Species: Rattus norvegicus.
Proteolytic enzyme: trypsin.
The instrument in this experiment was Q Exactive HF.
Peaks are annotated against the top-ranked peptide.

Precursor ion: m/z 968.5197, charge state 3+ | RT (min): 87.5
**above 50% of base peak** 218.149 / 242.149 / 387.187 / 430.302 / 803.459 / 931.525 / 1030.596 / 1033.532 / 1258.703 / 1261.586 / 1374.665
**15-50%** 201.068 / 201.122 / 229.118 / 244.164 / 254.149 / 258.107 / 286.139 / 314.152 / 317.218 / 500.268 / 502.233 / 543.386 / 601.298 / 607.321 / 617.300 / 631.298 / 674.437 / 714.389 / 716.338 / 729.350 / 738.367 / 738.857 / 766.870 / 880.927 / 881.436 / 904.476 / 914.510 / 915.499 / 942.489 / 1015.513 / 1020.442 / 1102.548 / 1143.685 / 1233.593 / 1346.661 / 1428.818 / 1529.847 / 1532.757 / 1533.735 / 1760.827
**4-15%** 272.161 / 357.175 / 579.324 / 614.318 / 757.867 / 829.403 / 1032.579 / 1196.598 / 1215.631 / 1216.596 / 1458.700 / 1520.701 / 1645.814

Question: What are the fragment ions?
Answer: y2 +AK (218.149), y3 +V (317.218), y4 +L (430.302), y5 +I (543.386), y6 +M (674.437), y7 +E (803.459), y8 +Q (931.525), y9 +V (1030.596), y10 +L (1143.685), y11 +D (1258.703), y13 +GL (1428.818), y14 +T (1529.847), b2 +LQ (242.149), b5 +VEH (607.321), b8 +PVT (904.476), b9 +E (1033.532), b10 +C[+125.0477] (1261.586), b10++ (631.298), b11 +I (1374.665), b12++ +T (738.367), b13 +G (1532.757), b13++ (766.870), b14 +L (1645.814), b15 +D (1760.827), b15++ (880.927), y2-NH3 (201.122), y8-NH3 (914.510), b9-H2O (1015.513), b12-NH3 (1458.700), b12-H2O++ (729.350), b13-H2O++ (757.867), a5 (579.324), a10 (1233.593), VE internal (229.118), ITG-H2O internal (254.149), QE internal (258.107), ITG internal (272.161), GLD internal (286.139), QVE internal (357.175), TGLD internal (387.187), QEMI internal (502.233), b15++ isotope (881.436)

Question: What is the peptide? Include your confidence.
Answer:
#1 LQVEHPVTEC[+125.0477]ITGLDLVQEMILVAK | fairly confident

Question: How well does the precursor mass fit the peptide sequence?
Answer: The calculated m/z comes out at 968.5134, for an error of +6.5 ppm.